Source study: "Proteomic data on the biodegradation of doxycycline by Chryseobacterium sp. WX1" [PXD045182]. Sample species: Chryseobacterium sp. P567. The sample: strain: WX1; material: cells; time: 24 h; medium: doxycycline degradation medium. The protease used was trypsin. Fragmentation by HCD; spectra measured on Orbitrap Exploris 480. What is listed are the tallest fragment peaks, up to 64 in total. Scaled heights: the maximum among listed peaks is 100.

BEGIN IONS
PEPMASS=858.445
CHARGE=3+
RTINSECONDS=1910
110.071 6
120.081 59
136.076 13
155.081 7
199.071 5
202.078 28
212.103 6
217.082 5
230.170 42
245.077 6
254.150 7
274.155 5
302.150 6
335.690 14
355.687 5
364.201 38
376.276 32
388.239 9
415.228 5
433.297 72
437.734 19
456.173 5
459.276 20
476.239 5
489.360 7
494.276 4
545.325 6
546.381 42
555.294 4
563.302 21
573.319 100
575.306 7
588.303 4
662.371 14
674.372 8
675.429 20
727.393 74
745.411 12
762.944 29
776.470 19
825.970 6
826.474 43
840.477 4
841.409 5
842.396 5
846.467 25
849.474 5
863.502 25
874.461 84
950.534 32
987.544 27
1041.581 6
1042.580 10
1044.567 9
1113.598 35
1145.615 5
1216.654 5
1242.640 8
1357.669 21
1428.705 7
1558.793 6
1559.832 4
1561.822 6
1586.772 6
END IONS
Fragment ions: y1 (376.276), y2 (433.297), y3 (546.381), y4 (675.429), y5 (776.470), y6 (863.502), y7 (950.534), y8 (1113.598), y9 (1242.640), y10 (1357.669), y11 (1428.705), y13 (1586.772), b2 (388.239), b3 (459.276), b4 (573.319), b6 (727.393), b7 (874.461), b8 (987.544), b9 (1044.567), b10 (1145.615), b11 (1216.654), a4 (545.325), a7 (846.467), PG internal (155.081), NP internal (212.103), N(deam)E-28 internal (217.082), N(deam)E internal (245.077), PGF internal (302.150), imm F (120.081), imm Y (136.076), cleaved tag (230.170)
Rank 1: (tmt)-SAANPGFIGTAN(deam)EYSSTEIGK(tmt) (secure)
Chemical formula: C107[13C]8H179N25[15N]2O39
Theoretical neutral mass: 2572.3063 Da
Cleavages seen: 18 of 20
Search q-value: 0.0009
Measured neutral mass: 2572.313 Da